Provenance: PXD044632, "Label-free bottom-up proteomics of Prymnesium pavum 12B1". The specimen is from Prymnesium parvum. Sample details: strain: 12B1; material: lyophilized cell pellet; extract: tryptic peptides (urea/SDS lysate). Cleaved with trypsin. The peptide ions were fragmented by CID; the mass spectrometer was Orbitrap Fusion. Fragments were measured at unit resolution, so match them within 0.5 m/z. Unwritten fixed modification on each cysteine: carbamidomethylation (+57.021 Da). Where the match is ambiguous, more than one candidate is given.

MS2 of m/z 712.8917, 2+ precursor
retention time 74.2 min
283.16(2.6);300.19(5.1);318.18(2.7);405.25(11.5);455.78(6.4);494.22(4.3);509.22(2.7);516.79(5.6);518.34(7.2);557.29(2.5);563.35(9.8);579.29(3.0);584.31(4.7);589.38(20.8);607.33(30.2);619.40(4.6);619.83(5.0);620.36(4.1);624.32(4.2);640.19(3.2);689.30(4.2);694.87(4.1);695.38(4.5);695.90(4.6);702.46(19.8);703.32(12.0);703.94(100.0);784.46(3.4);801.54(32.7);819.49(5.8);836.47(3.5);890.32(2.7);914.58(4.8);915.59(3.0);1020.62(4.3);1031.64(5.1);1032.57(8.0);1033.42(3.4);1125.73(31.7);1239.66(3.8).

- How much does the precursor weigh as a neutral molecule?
  The m/z less the proton mass (1.00728), all multiplied by 2, is 1423.769 Da.

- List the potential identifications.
  #1 QGNPNIVIALSGNK (99%)

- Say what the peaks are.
  b(3)-NH3 = 283.16, y(3) = 318.18, y(4) = 405.25, b(5)-NH3 = 494.22, y(5) = 518.34, y(11)^2 = 563.35, y(6) = 589.38, b(6)-NH3 = 607.33, b(6) = 624.32, a(7) = 695.38, y(7) = 702.46, precursor-H2O^2 = 703.94, y(8)-NH3 = 784.46, y(8) = 801.54, b(8)-NH3 = 819.49, b(8) = 836.47, y(9) = 914.58, y(9) M+1 = 915.59, b(10) = 1020.62, y(11) = 1125.73, y(12) = 1239.66